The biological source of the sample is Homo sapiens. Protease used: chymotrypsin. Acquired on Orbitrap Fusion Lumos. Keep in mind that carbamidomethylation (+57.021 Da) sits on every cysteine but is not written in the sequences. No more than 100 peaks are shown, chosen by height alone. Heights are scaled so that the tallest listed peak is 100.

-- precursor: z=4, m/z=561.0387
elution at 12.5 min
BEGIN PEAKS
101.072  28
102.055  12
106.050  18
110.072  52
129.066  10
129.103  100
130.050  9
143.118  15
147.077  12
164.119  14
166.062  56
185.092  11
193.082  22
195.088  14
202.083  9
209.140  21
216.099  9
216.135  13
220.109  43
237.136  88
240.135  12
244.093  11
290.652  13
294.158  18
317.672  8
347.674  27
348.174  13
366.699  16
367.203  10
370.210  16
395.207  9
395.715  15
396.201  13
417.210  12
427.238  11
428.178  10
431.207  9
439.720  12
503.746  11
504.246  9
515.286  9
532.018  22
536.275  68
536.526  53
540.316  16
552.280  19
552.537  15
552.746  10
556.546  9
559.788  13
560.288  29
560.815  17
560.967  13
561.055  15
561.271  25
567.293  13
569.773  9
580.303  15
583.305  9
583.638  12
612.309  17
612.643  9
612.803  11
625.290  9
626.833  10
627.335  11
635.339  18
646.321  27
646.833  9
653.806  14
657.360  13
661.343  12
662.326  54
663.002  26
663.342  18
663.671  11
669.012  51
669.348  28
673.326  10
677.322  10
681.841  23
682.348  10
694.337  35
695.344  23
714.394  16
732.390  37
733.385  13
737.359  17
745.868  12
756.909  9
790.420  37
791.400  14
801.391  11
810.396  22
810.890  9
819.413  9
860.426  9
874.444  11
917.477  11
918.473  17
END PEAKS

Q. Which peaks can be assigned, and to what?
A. 237.136 b2, 536.275 y22++++, 662.326 y7, 536.526 y22++++ iso1, 110.072 imm. H, 669.012 y21+++, 790.420 y8, 669.348 y21+++ iso1, 101.072 imm. Q, 646.321 y14++, 681.841 y15++, 810.396 y17++, 209.140 a2, 294.158 b3, 106.050 y1, 918.473 y9, 737.359 y16-NH3++, 612.309 y19+++, 395.715 y8++, 567.293 y12++, 583.638 y18+++ iso1, 745.868 y16++, 102.055 imm. E, 627.335 b13++ iso1, 874.444 y18++, 801.391 y17-H2O++, 626.833 b13++, 682.348 y15++ iso1, 673.326 y15-NH3++, 583.305 y18+++, 646.833 y14++ iso1, 556.546 prec-H2O++++, 612.643 y19+++ iso1, 810.890 y17++ iso1, 202.083 y3-H2O, 395.207 internal-HGLS, 216.099 internal-ASG

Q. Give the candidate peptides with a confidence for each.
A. {"VHGLSKEQASASGAQKGRTQGGS": 0.99}